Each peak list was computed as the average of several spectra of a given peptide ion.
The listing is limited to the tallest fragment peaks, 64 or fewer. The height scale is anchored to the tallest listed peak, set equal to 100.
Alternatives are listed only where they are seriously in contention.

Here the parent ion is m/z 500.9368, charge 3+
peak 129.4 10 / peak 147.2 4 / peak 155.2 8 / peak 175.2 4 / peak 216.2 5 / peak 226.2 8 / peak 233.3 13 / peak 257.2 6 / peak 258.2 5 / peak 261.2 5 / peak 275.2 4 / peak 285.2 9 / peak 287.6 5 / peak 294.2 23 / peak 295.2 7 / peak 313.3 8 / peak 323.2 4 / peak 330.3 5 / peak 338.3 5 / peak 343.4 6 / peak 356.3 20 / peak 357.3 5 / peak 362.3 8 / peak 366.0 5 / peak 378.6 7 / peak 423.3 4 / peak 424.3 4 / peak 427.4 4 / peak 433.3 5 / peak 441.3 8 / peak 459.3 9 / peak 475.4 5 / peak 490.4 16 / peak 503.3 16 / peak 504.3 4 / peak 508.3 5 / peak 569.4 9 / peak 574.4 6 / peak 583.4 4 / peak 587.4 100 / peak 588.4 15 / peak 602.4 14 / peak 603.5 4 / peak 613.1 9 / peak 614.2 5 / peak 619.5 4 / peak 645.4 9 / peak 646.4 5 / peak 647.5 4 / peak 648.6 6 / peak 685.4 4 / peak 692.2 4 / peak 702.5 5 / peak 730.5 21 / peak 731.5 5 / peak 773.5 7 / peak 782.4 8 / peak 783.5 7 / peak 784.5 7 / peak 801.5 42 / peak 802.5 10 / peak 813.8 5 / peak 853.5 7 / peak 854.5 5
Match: AFHFVQAIPGASQK
Posterior probability: 0.99
Theoretical neutral mass: 1499.7885 Da | Intensity explained: 56% | Residues the ladder does not order: A1-H3
Peak identities:
* 587.4 = y6+
* 801.5 = b7+
* 294.2 = y6++
* 730.5 = b6+
* 356.3 = b3+
* 503.3 = b4+
* 490.4 = y5+
* 588.4 = y6+ M+1
* 602.4 = b5+
* 802.5 = b7+ M+1
* 569.4 = y6-H2O+
* 362.3 = y3+
* 257.2 = y2-H2O+
* 433.3 = y4+
* 338.3 = b3-H2O+
* 357.3 = b3+ M+1
* 731.5 = b6+ M+1
* 147.2 = y1+
* 275.2 = y2+
* 603.5 = b5+ M+1
* 504.3 = b4+ M+1

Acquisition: Origin (species): Zea mays. Fragmentation | HCD. MS2 resolution: low (0.5 m/z tolerance).